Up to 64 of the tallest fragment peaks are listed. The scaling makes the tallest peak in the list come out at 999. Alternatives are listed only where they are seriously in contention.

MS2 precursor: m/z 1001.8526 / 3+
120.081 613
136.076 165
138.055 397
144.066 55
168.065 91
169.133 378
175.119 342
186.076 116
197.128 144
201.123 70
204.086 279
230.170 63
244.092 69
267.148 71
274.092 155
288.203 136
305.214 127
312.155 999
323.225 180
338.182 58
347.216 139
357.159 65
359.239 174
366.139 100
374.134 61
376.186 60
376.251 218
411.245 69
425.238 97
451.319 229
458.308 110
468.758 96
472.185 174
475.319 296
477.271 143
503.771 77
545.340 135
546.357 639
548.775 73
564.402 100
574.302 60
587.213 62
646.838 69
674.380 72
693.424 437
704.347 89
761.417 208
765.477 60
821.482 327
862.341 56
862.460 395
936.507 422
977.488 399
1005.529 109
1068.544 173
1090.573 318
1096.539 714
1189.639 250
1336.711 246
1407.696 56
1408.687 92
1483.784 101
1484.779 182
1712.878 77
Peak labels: 175.12 y1, 288.20 y2, 359.24 y3, 458.31 y4, 545.34 y5, 674.38 y6, 761.42 y7, 862.46 y8, 977.49 y9, 1090.57 y10, 1189.64 y11, 1336.71 y12, 1483.78 y13, 376.25 b1, 475.32 b2, 546.36 b3, 693.42 b4, 821.48 b5, 936.51 b6, 1096.54 b7, 1407.70 b10, 1068.54 a7, 169.13 internal-PV-CO, 197.13 internal-PV, 244.09 internal-QD, 312.16 internal-PVD, 357.16 internal-C[Carbamidomethyl]PV, 376.19 internal-DLF, 425.24 internal-PVDL, 472.19 internal-DC[Carbamidomethyl]PV, 120.08 imm. F, 305.21 cleaved tag
Proposed peptide: [TMTpro]-AVAFQDC[Carbamidomethyl]PVDLFFVLDTSESVALR 0.99
Formula: C130[13C]7H212N30[15N]2O41S; Calculated monoisotopic mass: 3002.5384 Da; Cleavages seen: 21 of 23; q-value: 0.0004; From protein: Collagen alpha-1(VI) chain (COL6A1, P12109); Location: 28-51; Taxon: Homo sapiens; Precursor neutral mass: 3002.536 Da; Order not shown by the fragments: P8-D10

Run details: Organism: Homo sapiens. enzyme=trypsin. The instrument was Orbitrap Exploris 480, and the fragmentation method was HCD.